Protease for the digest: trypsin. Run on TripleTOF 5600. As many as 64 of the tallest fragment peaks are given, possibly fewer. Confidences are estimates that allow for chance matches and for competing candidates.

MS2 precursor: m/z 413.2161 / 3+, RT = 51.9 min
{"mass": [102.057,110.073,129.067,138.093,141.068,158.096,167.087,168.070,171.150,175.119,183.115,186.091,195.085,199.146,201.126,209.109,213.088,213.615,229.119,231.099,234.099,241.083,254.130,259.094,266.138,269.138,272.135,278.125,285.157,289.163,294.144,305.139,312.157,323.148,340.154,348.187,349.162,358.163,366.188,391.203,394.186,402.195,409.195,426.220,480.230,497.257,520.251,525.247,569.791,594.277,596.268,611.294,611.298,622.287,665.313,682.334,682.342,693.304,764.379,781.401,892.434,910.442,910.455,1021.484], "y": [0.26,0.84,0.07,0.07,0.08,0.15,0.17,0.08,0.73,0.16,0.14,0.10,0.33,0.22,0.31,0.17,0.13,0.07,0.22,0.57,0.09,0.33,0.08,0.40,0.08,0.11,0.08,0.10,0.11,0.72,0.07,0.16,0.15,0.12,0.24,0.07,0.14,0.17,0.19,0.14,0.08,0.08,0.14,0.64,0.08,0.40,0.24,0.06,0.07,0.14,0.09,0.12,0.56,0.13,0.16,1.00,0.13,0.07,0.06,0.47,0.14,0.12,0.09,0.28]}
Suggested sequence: VVEEVANAHGGR (prob. 99%)
Precursor mass error: +4.3 ppm
Fragment ions:
110.073: H immonium
171.150: a2+
175.119: y1+
199.146: b2+
201.126: internal VE-CO
213.615: y4++
229.119: internal VE
231.099: internal EE-CO
241.083: internal EE-H2O
259.094: internal EE
272.135: y3-NH3+
285.157: internal VAN
289.163: y3+
323.148: internal NAH
358.163: internal VEE
391.203: y8++
394.186: internal ANAH
409.195: y4-NH3+
426.220: y4+
480.230: y5-NH3+
497.257: y5+
520.251: y10++
569.791: y11++
594.277: y6-NH3+
611.298: y6+
665.313: y7-NH3+
682.334: y7+
764.379: y8-NH3+
781.401: y8+
892.434: y9-H2O+
910.455: y9+
1021.484: y10-H2O+